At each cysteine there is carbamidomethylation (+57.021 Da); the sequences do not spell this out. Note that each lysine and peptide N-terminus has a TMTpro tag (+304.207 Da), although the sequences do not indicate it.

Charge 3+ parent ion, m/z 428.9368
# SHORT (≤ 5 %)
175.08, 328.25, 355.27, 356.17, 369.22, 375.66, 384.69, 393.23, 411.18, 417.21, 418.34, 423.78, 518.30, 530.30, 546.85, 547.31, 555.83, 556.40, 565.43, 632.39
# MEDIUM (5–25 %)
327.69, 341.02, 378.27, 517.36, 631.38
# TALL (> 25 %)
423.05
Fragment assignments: 423.05 (parent-H2O^3), 631.38 (y5), 517.36 (b2), 327.69 (b3^2), 378.27 (b4^2), 417.21 (y3), 530.30 (y4), 369.22 (b4-H2O^2), 384.69 (y6^2), 632.39 (y5 iso1), 375.66 (y6-H2O^2), 555.83 (b7^2), 518.30 (b2 iso1)
Candidates, best first:
1) LVHTLLER (0.99)
Precursor mass error: -0.0 ppm; Intensity explained: 81%; Backbone bonds with an ion: 5 of 7; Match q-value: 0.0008; Source protein: O-methyltransferase (KY5_6672c, A0A291QIR9); Protein's organism: Streptomyces formicae; Neutral mass: 1283.789 Da

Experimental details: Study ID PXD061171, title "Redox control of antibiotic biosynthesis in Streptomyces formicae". Material from Streptomyces formicae was analysed. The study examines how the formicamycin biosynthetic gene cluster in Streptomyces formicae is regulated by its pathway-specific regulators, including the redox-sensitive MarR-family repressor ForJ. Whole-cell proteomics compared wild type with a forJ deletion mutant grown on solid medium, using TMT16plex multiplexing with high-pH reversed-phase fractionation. The sample: material: whole-cell biomass; medium: SFM agar; time: 5 days growth. Digestion of the proteins employed trypsin. Instrument: Orbitrap Eclipse, CID. Fragment tolerance: 0.5 m/z.